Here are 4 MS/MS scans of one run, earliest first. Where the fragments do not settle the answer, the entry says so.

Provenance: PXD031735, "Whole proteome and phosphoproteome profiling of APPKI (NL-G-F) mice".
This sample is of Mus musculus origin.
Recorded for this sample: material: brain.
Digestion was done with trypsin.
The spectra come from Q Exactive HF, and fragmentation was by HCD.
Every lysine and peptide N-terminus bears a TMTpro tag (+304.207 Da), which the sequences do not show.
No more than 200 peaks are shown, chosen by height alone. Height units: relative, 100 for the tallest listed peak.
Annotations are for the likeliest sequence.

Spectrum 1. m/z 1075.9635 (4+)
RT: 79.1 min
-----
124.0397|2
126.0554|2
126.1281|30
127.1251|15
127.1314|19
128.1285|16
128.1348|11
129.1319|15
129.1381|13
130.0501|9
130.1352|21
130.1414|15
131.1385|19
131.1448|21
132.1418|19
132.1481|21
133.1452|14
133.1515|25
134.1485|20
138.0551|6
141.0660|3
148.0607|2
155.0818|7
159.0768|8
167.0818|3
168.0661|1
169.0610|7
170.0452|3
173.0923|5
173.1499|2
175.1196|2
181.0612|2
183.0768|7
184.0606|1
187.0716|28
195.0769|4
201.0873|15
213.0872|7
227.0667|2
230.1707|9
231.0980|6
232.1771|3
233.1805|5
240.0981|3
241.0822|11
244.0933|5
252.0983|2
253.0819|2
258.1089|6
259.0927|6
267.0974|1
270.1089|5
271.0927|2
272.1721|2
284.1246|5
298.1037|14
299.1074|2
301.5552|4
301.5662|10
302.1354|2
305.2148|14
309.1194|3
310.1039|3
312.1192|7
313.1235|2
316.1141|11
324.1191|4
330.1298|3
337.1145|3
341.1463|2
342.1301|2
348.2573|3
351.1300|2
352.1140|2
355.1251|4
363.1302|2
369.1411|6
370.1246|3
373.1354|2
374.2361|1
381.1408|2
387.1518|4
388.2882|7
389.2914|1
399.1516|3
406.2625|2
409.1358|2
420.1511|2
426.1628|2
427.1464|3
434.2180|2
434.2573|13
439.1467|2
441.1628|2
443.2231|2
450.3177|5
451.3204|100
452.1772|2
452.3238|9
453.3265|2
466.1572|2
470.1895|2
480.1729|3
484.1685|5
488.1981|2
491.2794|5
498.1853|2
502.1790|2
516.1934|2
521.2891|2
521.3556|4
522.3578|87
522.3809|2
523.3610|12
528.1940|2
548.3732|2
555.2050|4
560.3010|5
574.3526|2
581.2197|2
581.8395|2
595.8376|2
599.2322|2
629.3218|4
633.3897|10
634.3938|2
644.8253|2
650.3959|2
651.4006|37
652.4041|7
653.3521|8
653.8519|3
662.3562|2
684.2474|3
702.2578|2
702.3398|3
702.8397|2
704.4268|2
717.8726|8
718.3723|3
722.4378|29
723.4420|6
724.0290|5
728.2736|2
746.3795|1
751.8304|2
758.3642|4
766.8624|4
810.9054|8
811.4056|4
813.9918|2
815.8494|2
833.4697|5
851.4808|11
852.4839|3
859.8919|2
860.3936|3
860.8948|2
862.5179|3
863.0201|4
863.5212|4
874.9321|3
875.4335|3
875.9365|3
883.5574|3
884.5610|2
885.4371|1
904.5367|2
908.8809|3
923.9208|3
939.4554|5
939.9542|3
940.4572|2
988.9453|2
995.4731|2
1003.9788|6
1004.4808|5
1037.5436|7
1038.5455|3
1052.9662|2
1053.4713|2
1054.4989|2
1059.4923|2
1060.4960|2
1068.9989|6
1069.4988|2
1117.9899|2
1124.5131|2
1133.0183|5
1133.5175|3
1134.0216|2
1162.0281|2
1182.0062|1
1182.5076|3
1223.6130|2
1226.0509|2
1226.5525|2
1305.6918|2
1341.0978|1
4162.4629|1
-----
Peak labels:
  451.3204 y1
  522.3578 y2
  651.4006 y3
  722.4378 y4
  851.4808 y5
  1037.5436 y7
  1223.6130 y9
  434.2573 b1
  491.2794 b2
  815.8494 b8++
  908.8809 b10++
  633.3897 y3-H2O
  704.4268 y4-H2O
  833.4697 y5-H2O
  560.3010 b3-H3PO4
  644.8253 b6-H3PO4++
  702.3398 b7-H3PO4++
  766.8624 b8-H3PO4++
  859.8919 b10-H3PO4++
  923.9208 b11-H3PO4++
  1052.9662 b13-H3PO4++
  1182.0062 b15-H3PO4++
  406.2625 a1
  159.0768 int(EG-CO)
  169.0610 int(EG-H2O)
  173.0923 int(EA-CO)
  183.0768 int(EA-H2O)
  187.0716 int(EG)
  201.0873 int(EA)
  213.0872 int(ET-H2O)
  231.0980 int(ET)
  240.0981 int(EQ-H2O)
  241.0822 int(EE-H2O)
  244.0933 int(GEG)
  258.1089 int(EQ)
  259.0927 int(EE)
  284.1246 int(TEA-H2O)
  298.1037 int(EGE-H2O)
  302.1354 int(TEA)
  312.1192 int(EAE-H2O)
  316.1141 int(EGE)
  330.1298 int(EAE)
  369.1411 int(EQE-H2O)
  373.1354 int(EGEG)
  387.1518 int(EQE)
  516.1934 int(EQEE)
  305.2148 intact tag
  126.1281 tag reporter
  127.1251 tag reporter
  127.1314 tag reporter
  128.1285 tag reporter
  128.1348 tag reporter
  129.1319 tag reporter
  129.1381 tag reporter
  130.1352 tag reporter
  130.1414 tag reporter
  131.1385 tag reporter
  131.1448 tag reporter
  132.1418 tag reporter
  132.1481 tag reporter
  133.1452 tag reporter
  133.1515 tag reporter
  134.1485 tag reporter
  299.1074 int(EGE-H2O) isotope
  313.1235 int(EAE-H2O) isotope
  452.3238 y1 isotope
  453.3265 y1 2nd isotope
  523.3610 y2 isotope
  634.3938 y3-H2O isotope
  652.4041 y3 isotope
  702.8397 b7-H3PO4++ isotope
  723.4420 y4 isotope
  852.4839 y5 isotope
  860.3936 b10-H3PO4++ isotope
  860.8948 b10-H3PO4++ 2nd isotope
  1038.5455 y7 isotope
  1053.4713 b13-H3PO4++ isotope
  1182.5076 b15-H3PO4++ isotope
Match: EGS[+79.9663]S[+79.9663]EKDEGEQEEEEGETEAEGEGEEAEAK with an M+1 precursor, 0.90
Chemical formula: C149[13C]21H268N36[15N]6O82P2; Intensity explained: 70%; Backbone bonds with an ion: 11 of 29; Observed mass: 4299.825 Da (M+1 peak); Order taken from the database: S3-E8, G9-E10, Q11-E21, G22-E23, G24-E25

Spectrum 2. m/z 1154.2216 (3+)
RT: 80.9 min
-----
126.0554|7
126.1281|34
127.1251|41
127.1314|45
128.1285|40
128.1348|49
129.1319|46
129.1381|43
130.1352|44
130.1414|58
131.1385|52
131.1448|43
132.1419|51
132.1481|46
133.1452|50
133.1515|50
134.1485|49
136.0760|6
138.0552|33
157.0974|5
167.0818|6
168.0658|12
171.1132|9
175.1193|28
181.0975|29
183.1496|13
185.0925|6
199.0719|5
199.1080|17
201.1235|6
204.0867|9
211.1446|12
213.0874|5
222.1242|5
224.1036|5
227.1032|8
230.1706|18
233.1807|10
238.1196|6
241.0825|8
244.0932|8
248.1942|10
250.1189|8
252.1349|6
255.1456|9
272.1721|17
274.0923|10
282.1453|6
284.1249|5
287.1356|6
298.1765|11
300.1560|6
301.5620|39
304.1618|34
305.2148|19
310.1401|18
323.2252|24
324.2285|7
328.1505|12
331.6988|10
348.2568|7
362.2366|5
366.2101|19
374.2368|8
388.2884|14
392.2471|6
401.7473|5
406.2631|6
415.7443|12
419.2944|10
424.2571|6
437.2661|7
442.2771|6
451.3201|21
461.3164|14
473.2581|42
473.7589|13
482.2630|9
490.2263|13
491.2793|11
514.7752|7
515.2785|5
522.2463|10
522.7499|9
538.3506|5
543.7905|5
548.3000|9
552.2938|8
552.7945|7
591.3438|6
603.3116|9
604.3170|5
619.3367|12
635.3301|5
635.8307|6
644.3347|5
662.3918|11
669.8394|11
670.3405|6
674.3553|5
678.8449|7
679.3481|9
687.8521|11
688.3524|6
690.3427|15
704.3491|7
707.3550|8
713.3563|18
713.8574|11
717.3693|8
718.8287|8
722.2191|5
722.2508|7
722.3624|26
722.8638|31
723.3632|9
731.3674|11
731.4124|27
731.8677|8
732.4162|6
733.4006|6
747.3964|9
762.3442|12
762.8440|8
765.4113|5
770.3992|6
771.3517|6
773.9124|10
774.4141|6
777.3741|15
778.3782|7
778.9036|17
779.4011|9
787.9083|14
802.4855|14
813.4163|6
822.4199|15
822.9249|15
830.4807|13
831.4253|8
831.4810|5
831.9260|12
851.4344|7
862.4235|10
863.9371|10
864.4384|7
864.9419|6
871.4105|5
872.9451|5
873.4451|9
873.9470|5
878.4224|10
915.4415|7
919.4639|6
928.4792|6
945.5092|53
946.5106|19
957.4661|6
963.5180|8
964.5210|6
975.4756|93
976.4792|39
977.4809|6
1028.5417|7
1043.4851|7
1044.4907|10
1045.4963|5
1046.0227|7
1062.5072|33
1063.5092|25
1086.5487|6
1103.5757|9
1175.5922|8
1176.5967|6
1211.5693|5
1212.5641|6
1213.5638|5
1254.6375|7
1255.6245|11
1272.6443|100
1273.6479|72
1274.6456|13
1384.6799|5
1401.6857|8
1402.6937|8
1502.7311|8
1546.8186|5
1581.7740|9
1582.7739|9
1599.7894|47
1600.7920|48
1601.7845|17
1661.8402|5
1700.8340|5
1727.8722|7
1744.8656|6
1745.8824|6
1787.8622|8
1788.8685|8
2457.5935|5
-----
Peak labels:
  175.1193 y1
  304.1618 y2
  490.2263 y4
  603.3116 y5
  690.3427 y6
  777.3741 y7
  878.4224 y8
  975.4756 y9
  1062.5072 y10
  1175.5922 y11
  1272.6443 y12
  1401.6857 y13
  1502.7311 y14
  1599.7894 y15
  1700.8340 y16
  1787.8622 y17
  461.3164 b1
  662.3918 b3
  331.6988 b3++
  1043.4851 b6
  522.2463 b6++
  287.1356 y2-NH3
  957.4661 y9-H2O
  1044.4907 y10-H2O
  1254.6375 y12-H2O
  1255.6245 y12-NH3
  1581.7740 y15-H2O
  731.4124 b4-H3PO4
  366.2101 b4-H3PO4++
  830.4807 b5-H3PO4
  415.7443 b5-H3PO4++
  945.5092 b6-H3PO4
  473.2581 b6-H3PO4++
  1103.5757 b8-H3PO4
  552.2938 b8-H3PO4++
  644.3347 b10-H3PO4++
  687.8521 b11-H3PO4++
  731.3674 b12-H3PO4++
  771.3517 b12-H2O++
  787.9083 b13-H3PO4++
  1661.8402 b14-H3PO4
  831.4253 b14-H3PO4++
  871.4105 b14-H2O++
  157.0974 int(PS-CO)
  167.0818 int(PS-H2O)
  171.1132 int(LG)
  181.0975 int(TP-H2O)
  183.1496 int(PL-CO)
  185.0925 int(PS)
  199.1080 int(TP)
  201.1235 int(SL)
  211.1446 int(PL)
  227.1032 int(EP)
  282.1453 int(TPT-H2O)
  298.1765 int(PLS)
  300.1560 int(TPT)
  310.1401 int(PTE-H2O)
  328.1505 int(PTE)
  305.2148 intact tag
  126.1281 tag reporter
  127.1251 tag reporter
  127.1314 tag reporter
  128.1285 tag reporter
  128.1348 tag reporter
  129.1319 tag reporter
  129.1381 tag reporter
  130.1352 tag reporter
  130.1414 tag reporter
  131.1385 tag reporter
  131.1448 tag reporter
  132.1419 tag reporter
  132.1481 tag reporter
  133.1452 tag reporter
  133.1515 tag reporter
  134.1485 tag reporter
  473.7589 b6-H3PO4++ isotope
  522.7499 b6++ isotope
  552.7945 b8-H3PO4++ isotope
  604.3170 y5 isotope
  688.3524 b11-H3PO4++ isotope
  731.8677 b12-H3PO4++ isotope
  732.4162 b4-H3PO4 isotope
  778.3782 y7 isotope
  831.4810 b5-H3PO4 isotope
  831.9260 b14-H3PO4++ isotope
  946.5106 b6-H3PO4 isotope
  976.4792 y9 isotope
  977.4809 y9 2nd isotope
  1045.4963 y10-H2O isotope
  1063.5092 y10 isotope
  1176.5967 y11 isotope
  1273.6479 y12 isotope
  1274.6456 y12 2nd isotope
  1402.6937 y13 isotope
  1582.7739 y15-H2O isotope
  1600.7920 y15 isotope
  1601.7845 y15 2nd isotope
  1788.8685 y17 isotope
Match: RSNS[+79.9663]VDTGPSSSLSTPTEPLSPTSSLGEER with an M+1 precursor, 0.98
Chemical formula: C133[13C]7H233N38[15N]2O59P; Intensity explained: 69%; Backbone bonds with an ion: 19 of 29; Observed mass: 3459.643 Da (M+1 peak); Order taken from the database: S2-N3, S4-D6, T7-L13, G27-E28

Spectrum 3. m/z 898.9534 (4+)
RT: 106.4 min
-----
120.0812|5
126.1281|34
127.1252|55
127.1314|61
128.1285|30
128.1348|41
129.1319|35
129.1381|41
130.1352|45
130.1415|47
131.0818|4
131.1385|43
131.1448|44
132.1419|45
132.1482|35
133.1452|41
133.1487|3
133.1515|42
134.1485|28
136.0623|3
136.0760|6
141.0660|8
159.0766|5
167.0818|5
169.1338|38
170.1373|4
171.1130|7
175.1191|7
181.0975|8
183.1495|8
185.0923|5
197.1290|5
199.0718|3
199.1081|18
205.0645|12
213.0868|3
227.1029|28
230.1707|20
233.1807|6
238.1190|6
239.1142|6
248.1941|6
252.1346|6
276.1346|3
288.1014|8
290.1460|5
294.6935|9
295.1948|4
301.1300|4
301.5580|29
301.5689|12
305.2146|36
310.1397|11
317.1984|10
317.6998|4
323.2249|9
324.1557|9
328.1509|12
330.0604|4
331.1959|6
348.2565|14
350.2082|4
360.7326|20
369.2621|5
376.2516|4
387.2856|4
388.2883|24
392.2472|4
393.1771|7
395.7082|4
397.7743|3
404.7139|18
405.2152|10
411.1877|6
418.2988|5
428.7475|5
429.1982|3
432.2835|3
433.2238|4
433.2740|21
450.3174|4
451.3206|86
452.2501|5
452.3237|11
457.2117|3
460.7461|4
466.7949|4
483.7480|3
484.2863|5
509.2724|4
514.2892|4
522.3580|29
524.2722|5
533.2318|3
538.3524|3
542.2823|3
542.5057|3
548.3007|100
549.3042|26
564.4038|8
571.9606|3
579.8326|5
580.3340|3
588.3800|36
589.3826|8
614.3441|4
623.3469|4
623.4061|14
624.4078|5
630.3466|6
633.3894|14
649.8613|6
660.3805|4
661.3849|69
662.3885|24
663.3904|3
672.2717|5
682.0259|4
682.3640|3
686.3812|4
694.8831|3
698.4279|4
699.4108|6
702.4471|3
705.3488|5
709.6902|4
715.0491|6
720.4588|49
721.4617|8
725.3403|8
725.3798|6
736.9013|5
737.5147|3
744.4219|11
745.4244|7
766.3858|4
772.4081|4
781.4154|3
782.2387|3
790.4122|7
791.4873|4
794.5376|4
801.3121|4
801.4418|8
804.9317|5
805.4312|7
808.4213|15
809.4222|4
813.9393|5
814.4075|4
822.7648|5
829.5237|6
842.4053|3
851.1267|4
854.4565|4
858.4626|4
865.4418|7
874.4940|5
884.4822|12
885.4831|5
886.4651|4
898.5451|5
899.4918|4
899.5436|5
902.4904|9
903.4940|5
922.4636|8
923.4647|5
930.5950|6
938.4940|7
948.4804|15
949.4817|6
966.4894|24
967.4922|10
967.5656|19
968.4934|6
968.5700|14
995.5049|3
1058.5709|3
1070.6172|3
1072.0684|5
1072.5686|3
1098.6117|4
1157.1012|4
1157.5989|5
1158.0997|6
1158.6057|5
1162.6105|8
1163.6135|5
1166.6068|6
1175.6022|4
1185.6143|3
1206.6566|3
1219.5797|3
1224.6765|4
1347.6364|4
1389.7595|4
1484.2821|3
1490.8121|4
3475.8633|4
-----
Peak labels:
  451.3206 y1
  588.3800 y2
  294.6935 y2++
  829.5237 y4
  542.2823 y6++
  433.2740 b1
  548.3007 b2
  661.3849 b3
  808.4213 b4
  865.4418 b5
  966.4894 b6
  1162.6105 b8
  698.4279 y3-H2O
  699.4108 y3-NH3
  350.2082 y3-NH3++
  694.8831 y9-H3PO4++
  813.9393 y11-H3PO4++
  744.4219 b4-CH4SO
  790.4122 b4-H2O
  801.4418 b5-CH4SO
  902.4904 b6-CH4SO
  948.4804 b6-H2O
  1098.6117 b8-CH4SO
  633.3894 a3
  938.4940 a6
  310.1397 int(PET-H2O)
  328.1509 int(PET)
  429.1982 int(PETT)
  524.2722 int(PVPET)
  705.3488 int(PETTLY)
  120.0812 imm F
  136.0760 imm Y
  305.2146 intact tag
  126.1281 tag reporter
  127.1252 tag reporter
  127.1314 tag reporter
  128.1285 tag reporter
  128.1348 tag reporter
  129.1319 tag reporter
  129.1381 tag reporter
  130.1352 tag reporter
  130.1415 tag reporter
  131.1385 tag reporter
  131.1448 tag reporter
  132.1419 tag reporter
  132.1482 tag reporter
  133.1452 tag reporter
  133.1487 tag reporter
  133.1515 tag reporter
  134.1485 tag reporter
  295.1948 y2++ isotope
  452.3237 y1 isotope
  549.3042 b2 isotope
  589.3826 y2 isotope
  662.3885 b3 isotope
  663.3904 b3 2nd isotope
  745.4244 b4-CH4SO isotope
  809.4222 b4 isotope
  903.4940 b6-CH4SO isotope
  949.4817 b6-H2O isotope
  967.4922 b6 isotope
  968.4934 b6 2nd isotope
  1163.6135 b8 isotope
Match: QDIM[+15.9949]GTPVPETTLYHTFQQSS[+79.9663]LQHK with an M+2 precursor, 0.30; else QDIM[+15.9949]GTPVPETTLYHT[+79.9663]FQQSSLQHK with an M+2 precursor, 0.25; else QDIM[+15.9949]GTPVPETTLYHTFQQS[+79.9663]SLQHK with an M+2 precursor, 0.25
Observed mass: 3591.784 Da (M+2 peak)

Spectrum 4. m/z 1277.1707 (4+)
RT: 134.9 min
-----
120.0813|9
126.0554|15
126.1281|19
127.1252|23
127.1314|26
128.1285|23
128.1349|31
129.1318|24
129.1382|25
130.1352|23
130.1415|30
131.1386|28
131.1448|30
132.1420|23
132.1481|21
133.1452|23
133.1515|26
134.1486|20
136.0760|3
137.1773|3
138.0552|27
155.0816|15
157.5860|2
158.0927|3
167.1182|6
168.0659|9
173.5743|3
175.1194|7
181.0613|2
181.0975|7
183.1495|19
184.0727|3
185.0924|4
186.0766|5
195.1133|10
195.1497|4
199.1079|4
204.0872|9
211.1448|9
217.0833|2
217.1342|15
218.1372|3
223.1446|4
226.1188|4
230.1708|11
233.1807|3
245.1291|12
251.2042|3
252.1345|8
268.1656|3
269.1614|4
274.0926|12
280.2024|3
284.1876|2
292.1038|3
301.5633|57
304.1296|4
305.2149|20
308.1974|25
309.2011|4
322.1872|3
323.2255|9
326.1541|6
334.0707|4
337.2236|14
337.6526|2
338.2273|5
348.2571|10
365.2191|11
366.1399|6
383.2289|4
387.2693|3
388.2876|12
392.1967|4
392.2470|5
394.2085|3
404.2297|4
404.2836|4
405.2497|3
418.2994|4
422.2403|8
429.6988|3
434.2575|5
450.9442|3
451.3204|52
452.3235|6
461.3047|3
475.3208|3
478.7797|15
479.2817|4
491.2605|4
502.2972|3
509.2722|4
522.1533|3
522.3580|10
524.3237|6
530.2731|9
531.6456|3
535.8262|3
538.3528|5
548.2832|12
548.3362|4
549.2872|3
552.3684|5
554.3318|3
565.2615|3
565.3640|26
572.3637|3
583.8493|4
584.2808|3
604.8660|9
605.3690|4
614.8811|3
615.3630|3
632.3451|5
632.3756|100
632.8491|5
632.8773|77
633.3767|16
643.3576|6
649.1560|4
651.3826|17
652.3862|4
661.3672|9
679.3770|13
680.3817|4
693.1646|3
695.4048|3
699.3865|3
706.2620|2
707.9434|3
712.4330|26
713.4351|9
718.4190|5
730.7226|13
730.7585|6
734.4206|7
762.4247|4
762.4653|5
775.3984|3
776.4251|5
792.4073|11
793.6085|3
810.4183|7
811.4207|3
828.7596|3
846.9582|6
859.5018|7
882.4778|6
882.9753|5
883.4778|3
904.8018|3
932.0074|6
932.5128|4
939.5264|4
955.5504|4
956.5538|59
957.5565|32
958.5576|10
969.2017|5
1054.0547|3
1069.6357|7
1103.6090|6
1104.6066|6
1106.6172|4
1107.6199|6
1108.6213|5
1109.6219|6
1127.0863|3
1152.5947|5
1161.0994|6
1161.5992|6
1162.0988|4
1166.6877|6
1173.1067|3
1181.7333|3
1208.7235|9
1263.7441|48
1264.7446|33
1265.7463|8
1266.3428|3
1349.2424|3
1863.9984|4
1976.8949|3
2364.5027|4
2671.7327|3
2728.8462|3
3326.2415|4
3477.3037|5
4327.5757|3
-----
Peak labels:
  451.3204 y1
  565.3640 y2
  712.4330 y3
  859.5018 y4
  956.5538 y5
  478.7797 y5++
  1069.6357 y6
  1166.6877 y7
  583.8493 y7++
  1263.7441 y8
  632.3756 y8++
  392.2470 b1
  776.4251 b4
  1208.7235 b5
  604.8660 b5++
  846.9582 b9++
  882.4778 b10++
  932.0074 b11++
  548.3362 y2-NH3
  695.4048 y3-NH3
  939.5264 y5-NH3
  502.2972 b2-H2O
  1054.0547 b14-NH3++
  1161.0994 b16-H3PO4++
  252.1345 int(PGP)
  268.1656 int(IPG)
  308.1974 int(PPL)
  326.1541 int(MPP)
  365.2191 int(IPGP)
  392.1967 int(PFF)
  405.2497 int(PPLP)
  422.2403 int(PGPLG)
  509.2722 int(PGPLGS)
  699.3865 int(PPLPFF)
  120.0813 imm F
  305.2149 intact tag
  126.1281 tag reporter
  127.1252 tag reporter
  127.1314 tag reporter
  128.1285 tag reporter
  128.1349 tag reporter
  129.1318 tag reporter
  129.1382 tag reporter
  130.1352 tag reporter
  130.1415 tag reporter
  131.1386 tag reporter
  131.1448 tag reporter
  132.1420 tag reporter
  132.1481 tag reporter
  133.1452 tag reporter
  133.1515 tag reporter
  134.1486 tag reporter
  309.2011 int(PPL) isotope
  452.3235 y1 isotope
  479.2817 y5++ isotope
  605.3690 b5++ isotope
  632.8773 y8++ isotope
  633.3767 y8++ 2nd isotope
  713.4351 y3 isotope
  882.9753 b10++ isotope
  883.4778 b10++ 2nd isotope
  932.5128 b11++ isotope
  957.5565 y5 isotope
  958.5576 y5 2nd isotope
  1161.5992 b16-H3PO4++ isotope
  1162.0988 b16-H3PO4++ 2nd isotope
  1264.7446 y8 isotope
  1265.7463 y8 2nd isotope
Match: SQQQKPEEEAVSSSQS[+79.9663]PTATEIPGPLGSGLMPPLPFFNK with an M+2 precursor, 0.45; else SQQQKPEEEAVSSS[+79.9663]QSPTATEIPGPLGSGLMPPLPFFNK with an M+2 precursor, 0.15; else SQQQKPEEEAVSS[+79.9663]SQSPTATEIPGPLGSGLMPPLPFFNK with an M+2 precursor, 0.15; else SQQQKPEEEAVS[+79.9663]SSQSPTATEIPGPLGSGLMPPLPFFNK with an M+2 precursor, 0.10
Observed mass: 5104.654 Da (M+2 peak)